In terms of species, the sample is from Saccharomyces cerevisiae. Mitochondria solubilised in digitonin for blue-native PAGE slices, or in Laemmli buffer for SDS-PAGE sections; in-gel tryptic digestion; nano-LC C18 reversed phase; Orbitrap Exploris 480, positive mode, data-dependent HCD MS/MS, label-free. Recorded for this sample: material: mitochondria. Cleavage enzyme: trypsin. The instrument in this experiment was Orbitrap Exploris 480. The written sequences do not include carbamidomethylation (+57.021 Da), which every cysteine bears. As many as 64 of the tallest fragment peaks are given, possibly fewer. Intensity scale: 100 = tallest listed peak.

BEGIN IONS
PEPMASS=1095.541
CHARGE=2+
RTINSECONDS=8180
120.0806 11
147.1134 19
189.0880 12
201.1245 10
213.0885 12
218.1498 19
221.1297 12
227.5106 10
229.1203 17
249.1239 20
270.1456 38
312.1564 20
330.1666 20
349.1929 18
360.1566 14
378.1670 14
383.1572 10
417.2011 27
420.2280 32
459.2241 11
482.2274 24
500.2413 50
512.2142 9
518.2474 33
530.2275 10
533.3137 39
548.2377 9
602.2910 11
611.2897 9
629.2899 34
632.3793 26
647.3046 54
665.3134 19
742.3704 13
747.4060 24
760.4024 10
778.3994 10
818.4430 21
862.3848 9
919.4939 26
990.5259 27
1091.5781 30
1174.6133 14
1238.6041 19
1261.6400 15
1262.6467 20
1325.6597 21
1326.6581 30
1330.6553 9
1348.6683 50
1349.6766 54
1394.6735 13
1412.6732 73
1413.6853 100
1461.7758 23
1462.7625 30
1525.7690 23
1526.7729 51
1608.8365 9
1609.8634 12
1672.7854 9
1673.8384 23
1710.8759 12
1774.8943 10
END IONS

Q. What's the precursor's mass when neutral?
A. 2189.067 Da. Working: subtract the proton mass 1.00728 from the m/z, then multiply by 2.

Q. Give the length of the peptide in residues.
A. Its length is 21 residues.

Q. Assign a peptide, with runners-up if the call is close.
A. STVETFISSM[+15.9949]TATADVLAMAK 99%

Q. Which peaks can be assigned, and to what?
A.
- imm(F), 120.0806
- y1, 147.1134
- b2, 189.0880
- y2-NH3, 201.1245
- y2, 218.1498
- int TF-CO, 221.1297
- int VE, 229.1203
- int TF, 249.1239
- b3-H2O, 270.1456
- int TVE-H2O, 312.1564
- int TVE, 330.1666
- y3, 349.1929
- int ETF-H2O, 360.1566
- int ETF, 378.1670
- b4, 417.2011
- y4, 420.2280
- b5-H2O, 500.2413
- b5, 518.2474
- y5, 533.3137
- y12-NH3++, 611.2897
- y6, 632.3793
- b6-H2O, 647.3046
- b6, 665.3134
- y7, 747.4060
- b7-H2O, 760.4024
- b7, 778.3994
- y8, 818.4430
- y9, 919.4939
- y10, 990.5259
- y11, 1091.5781
- y12-CH4SO, 1174.6133
- y12, 1238.6041
- y13-CH4SO, 1261.6400
- y13-CH4SO isotope, 1262.6467
- y13, 1325.6597
- y13 isotope, 1326.6581
- y14-H2O, 1394.6735
- y14, 1412.6732
- y14 isotope, 1413.6853
- y15, 1525.7690
- y16-CH4SO, 1608.8365